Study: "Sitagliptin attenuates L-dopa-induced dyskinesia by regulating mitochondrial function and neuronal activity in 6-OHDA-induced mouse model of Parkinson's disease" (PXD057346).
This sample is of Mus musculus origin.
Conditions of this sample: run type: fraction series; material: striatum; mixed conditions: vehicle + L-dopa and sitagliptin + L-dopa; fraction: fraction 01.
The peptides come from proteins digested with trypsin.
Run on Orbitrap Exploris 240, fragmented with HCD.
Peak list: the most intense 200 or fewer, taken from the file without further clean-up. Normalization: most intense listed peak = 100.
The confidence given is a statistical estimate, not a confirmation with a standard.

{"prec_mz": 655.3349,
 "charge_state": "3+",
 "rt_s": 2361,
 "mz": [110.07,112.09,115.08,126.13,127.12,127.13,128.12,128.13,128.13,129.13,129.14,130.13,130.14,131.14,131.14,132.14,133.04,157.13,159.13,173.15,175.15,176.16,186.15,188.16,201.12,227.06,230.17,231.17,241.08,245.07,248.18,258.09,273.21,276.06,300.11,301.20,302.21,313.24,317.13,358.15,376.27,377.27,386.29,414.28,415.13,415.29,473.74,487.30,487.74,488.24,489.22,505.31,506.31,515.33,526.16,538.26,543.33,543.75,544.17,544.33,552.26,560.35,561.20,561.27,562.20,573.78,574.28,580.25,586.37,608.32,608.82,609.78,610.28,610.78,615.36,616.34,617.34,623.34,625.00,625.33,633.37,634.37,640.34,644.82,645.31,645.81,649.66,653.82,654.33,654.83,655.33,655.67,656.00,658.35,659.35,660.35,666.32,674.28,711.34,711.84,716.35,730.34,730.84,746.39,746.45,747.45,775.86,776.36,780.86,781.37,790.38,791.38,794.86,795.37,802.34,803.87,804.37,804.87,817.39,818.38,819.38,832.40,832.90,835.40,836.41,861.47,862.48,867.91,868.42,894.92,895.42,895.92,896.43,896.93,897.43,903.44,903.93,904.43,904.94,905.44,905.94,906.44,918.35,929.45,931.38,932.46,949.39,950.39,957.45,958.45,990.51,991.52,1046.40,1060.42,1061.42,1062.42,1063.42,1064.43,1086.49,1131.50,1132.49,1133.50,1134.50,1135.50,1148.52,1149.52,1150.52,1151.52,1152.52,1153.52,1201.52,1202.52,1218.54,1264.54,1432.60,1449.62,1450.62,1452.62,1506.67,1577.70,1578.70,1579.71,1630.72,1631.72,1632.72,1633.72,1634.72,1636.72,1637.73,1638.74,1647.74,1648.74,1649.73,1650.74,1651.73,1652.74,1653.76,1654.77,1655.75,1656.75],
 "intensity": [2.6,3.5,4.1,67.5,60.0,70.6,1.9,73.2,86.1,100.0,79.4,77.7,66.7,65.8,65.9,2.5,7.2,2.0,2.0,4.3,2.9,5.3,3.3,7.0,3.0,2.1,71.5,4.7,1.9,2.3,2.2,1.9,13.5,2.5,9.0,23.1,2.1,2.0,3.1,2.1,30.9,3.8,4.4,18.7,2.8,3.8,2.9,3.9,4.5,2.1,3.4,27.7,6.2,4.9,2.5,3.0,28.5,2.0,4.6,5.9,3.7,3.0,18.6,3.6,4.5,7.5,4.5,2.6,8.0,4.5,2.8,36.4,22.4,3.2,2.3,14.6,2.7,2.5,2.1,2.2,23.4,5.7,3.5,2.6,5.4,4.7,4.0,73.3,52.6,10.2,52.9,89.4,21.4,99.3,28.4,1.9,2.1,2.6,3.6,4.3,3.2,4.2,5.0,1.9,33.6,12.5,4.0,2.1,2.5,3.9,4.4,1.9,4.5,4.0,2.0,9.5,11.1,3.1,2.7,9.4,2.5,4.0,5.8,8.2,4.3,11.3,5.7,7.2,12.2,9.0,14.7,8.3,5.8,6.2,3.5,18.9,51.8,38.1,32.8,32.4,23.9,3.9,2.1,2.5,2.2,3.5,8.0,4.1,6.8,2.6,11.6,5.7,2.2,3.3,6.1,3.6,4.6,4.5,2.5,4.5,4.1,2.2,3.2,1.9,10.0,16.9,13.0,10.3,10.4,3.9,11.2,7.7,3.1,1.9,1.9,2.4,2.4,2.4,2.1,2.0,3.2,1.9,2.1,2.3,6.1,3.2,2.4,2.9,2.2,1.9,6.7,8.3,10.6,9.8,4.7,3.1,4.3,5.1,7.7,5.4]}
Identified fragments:
376.27	y1+
505.31	y2+
633.37	y3+
746.45	y4+
861.47	y5+
990.51	y6+
711.34	y9++
775.86	y10++
832.40	y11++
301.20	b1+
414.28	b2+
543.33	b3+
658.35	b4+
818.38	b5+
487.74	b6++
552.26	b7++
1218.54	b8+
609.78	b8++
666.32	b9++
730.34	b10++
794.86	b11++
487.30	y2-H2O+
615.36	y3-H2O+
616.34	y3-NH3+
644.82	y8-H2O++
645.31	y8-NH3++
640.34	b4-H2O+
957.45	b6-NH3+
1086.49	b7-NH3+
543.75	b7-NH3++
1201.52	b8-NH3+
273.21	a1+
386.29	a2+
515.33	a3+
790.38	a5+
649.66	parent-NH3+++
655.33	parent+++
227.06	int(EN(+0.98)-H2O)
245.07	int(EN(+0.98))
276.06	int(N(+0.98)C(+57.02))
317.13	int(C(+57.02)R)
358.15	int(LEN(+0.98))
561.20	int(EN(+0.98)C(+57.02)R)
112.09	Imm-R-NH3
133.04	Imm-C(cam)
230.17	whole tag
126.13	reporter ion
127.12	reporter ion
127.13	reporter ion
128.12	reporter ion
128.13	reporter ion
128.13	reporter ion
129.13	reporter ion
129.14	reporter ion
130.13	reporter ion
130.14	reporter ion
131.14	reporter ion
131.14	reporter ion
132.14	reporter ion isotope
231.17	whole tag isotope
302.21	b1+ isotope
377.27	y1+ isotope
415.29	b2+ isotope
488.24	b6++ isotope
506.31	y2+ isotope
544.33	b3+ isotope
562.20	int(EN(+0.98)C(+57.02)R) isotope
610.28	b8++ isotope
610.78	b8++ 2nd isotope
617.34	y3-NH3+ isotope
634.37	y3+ isotope
645.81	y8-NH3++ isotope
655.67	parent+++ isotope
656.00	parent+++ 2nd isotope
659.35	b4+ isotope
660.35	b4+ 2nd isotope
711.84	y9++ isotope
730.84	b10++ isotope
747.45	y4+ isotope
776.36	y10++ isotope
791.38	a5+ isotope
795.37	b11++ isotope
819.38	b5+ isotope
832.90	y11++ isotope
862.48	y5+ isotope
958.45	b6-NH3+ isotope
991.52	y6+ isotope
1202.52	b8-NH3+ isotope
Leading candidate: (+229.16)-ALEN(+0.98)C(+57.02)REDLQEK(+229.16) (very high, 99%)
Monoisotopic mass: 1963.0086 Da; Mass error: -13.1 ppm; Matched intensity: 68%; Cleavages seen: 11 of 11; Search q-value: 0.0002; Protein match: Carbonyl reductase [NADPH] 3 (Cbr3, Q8K354); Residues: 146-157; Protein's organism: Mus musculus; Precursor neutral mass: 1962.983 Da